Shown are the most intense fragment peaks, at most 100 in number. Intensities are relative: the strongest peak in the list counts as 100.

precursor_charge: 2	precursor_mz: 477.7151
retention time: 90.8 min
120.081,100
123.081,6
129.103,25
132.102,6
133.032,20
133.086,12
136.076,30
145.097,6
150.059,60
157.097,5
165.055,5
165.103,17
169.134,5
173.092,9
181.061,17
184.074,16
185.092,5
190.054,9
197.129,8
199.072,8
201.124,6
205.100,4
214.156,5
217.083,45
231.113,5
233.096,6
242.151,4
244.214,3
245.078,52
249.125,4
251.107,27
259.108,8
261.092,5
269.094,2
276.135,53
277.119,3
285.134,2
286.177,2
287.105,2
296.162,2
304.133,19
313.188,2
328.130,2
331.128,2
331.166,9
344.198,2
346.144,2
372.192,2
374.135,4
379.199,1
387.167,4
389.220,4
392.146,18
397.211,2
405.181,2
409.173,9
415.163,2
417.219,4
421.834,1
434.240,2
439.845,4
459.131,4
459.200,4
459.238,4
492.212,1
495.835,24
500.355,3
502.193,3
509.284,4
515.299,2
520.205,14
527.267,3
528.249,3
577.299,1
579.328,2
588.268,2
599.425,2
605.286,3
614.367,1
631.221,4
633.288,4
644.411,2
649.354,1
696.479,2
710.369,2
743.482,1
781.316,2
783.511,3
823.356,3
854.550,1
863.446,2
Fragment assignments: 150.059 -> y1; 251.107 -> y2; 245.078 -> b2; 392.146 -> b3; 520.205 -> b4; 633.288 -> b5; 233.096 -> y2-H2O; 304.133 -> y3-H2O; 417.219 -> y4-H2O; 374.135 -> b3-H2O; 502.193 -> b4-H2O; 217.083 -> a2; 492.212 -> a4; 145.097 -> internal AT-CO; 173.092 -> internal AT; 214.156 -> internal QI-CO; 242.151 -> internal QI; 249.125 -> internal EF-CO; 259.108 -> internal EF-H2O; 276.135 -> internal FQ; 277.119 -> internal EF; 286.177 -> internal IAT; 313.188 -> internal QIA; 387.167 -> internal EFQ-H2O; 389.220 -> internal FQI; 405.181 -> internal EFQ; 120.081 -> immonium F
Candidate peptides:
1) DEFQIATM - 0.99
Modifications: none
Elemental formula: C41H63N9O15S
Calculated monoisotopic mass: 953.4164 Da
Error: -0.8 ppm
Cleavages seen: 6 of 7
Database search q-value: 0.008
Protein: Serine/threonine-protein kinase 26 (STK26, Q9P289)
Position in protein: 117-124
Organism: Homo sapiens
Precursor neutral mass: 953.416 Da

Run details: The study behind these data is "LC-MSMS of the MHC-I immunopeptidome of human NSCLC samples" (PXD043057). Taxon: Homo sapiens. Conditions of this sample: material: lung tumor tissue; clinical group: non-small cell lung carcinoma; extract: MHC class I immunoprecipitation (W6/32), eluted peptides. The peptides were not produced by a protease digestion step. The instrument in this experiment was orbitrap.